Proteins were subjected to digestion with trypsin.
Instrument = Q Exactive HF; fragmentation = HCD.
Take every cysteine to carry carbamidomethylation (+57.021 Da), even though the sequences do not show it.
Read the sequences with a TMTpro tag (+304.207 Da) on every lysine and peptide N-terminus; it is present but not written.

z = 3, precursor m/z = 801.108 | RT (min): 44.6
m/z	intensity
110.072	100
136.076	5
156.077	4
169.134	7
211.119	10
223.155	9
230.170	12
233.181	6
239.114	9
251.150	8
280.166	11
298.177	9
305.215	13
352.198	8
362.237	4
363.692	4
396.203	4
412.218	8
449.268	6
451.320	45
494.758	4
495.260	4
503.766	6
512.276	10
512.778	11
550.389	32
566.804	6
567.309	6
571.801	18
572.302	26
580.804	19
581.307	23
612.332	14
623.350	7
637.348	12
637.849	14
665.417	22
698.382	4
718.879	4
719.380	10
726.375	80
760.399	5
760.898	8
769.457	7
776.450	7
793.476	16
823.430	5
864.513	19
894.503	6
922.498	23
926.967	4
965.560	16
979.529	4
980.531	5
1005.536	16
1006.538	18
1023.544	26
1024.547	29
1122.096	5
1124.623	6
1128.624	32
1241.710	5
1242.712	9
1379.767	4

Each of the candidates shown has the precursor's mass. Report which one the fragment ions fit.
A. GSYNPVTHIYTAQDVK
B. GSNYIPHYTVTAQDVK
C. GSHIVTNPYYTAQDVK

Best fit: A
b and y ions matched in the spectrum: 18 for A, 10 for B and 11 for C.

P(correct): 0.99
Fragment annotation: 110.072 (imm H); 136.076 (imm Y); 211.119 (internal-TH-CO); 223.155 (internal-HI-CO); 239.114 (internal-TH); 251.150 (internal-HI); 280.166 (internal-PVT-H2O); 298.177 (internal-PVT); 305.215 (cleaved tag); 352.198 (internal-THI); 362.237 (b1); 412.218 (internal-NPVT); 449.268 (b2); 451.320 (y1); 550.389 (y2); 571.801 (b8-H2O++); 580.804 (b8++); 581.307 (b8++ iso1); 612.332 (b3); 637.348 (b9++); 637.849 (b9++ iso1); 665.417 (y3); 698.382 (a4); 718.879 (b10++); 726.375 (b4); 760.399 (b11-H2O++); 760.898 (b11-NH3++); 776.450 (y4-NH3); 793.476 (y4); 823.430 (b5); 864.513 (y5); 894.503 (a6); 922.498 (b6); 965.560 (y6); 1005.536 (b7-H2O); 1006.538 (b7-H2O iso1); 1023.544 (b7); 1024.547 (b7 iso1); 1128.624 (y7); 1241.710 (y8)